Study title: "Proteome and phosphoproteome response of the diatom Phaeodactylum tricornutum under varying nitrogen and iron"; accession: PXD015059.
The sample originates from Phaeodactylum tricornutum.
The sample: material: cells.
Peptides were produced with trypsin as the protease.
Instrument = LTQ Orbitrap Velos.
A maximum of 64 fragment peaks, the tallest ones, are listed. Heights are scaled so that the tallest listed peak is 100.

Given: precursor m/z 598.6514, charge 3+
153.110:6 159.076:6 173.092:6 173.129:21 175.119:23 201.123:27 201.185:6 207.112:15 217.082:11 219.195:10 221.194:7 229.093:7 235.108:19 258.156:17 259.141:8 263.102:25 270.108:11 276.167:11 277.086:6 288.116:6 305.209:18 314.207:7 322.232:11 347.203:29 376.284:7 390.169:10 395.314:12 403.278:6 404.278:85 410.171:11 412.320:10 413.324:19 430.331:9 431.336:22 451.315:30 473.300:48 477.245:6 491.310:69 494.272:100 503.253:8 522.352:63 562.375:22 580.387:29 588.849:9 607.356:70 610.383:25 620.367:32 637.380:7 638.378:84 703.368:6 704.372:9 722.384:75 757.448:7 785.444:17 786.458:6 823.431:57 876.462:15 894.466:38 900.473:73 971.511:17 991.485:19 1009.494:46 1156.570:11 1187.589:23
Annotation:
173.09 → internal AT
175.12 → y1
207.11 → internal SF-CO
217.08 → internal TD
235.11 → internal SF
258.16 → y2-H2O
259.14 → y2-NH3
263.10 → internal FD
276.17 → y2
347.20 → y3
376.28 → a1
404.28 → b1
410.17 → internal FFD
473.30 → b2-H2O
477.25 → y4-NH3
491.31 → b2
494.27 → y4
607.36 → y5
610.38 → a3
620.37 → b3-H2O
638.38 → b3
704.37 → y6-H2O
722.38 → y6
785.44 → b4
823.43 → y7
876.46 → y8-H2O
894.47 → y8
900.47 → b5
971.51 → b6
991.49 → y9-H2O
1009.49 → y9
1156.57 → y10
1187.59 → b8
Assignment: (+304.21)-VSFFDATDIFATR, 99%
Modifications: an iTRAQ 8-plex tag on the N-terminus
Elemental formula: C76[13C]7H124N19[15N]O24
Calculated monoisotopic mass: 1792.9303 Da
Cleavages seen: 12 of 12
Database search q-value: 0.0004
Neutral mass: 1792.932 Da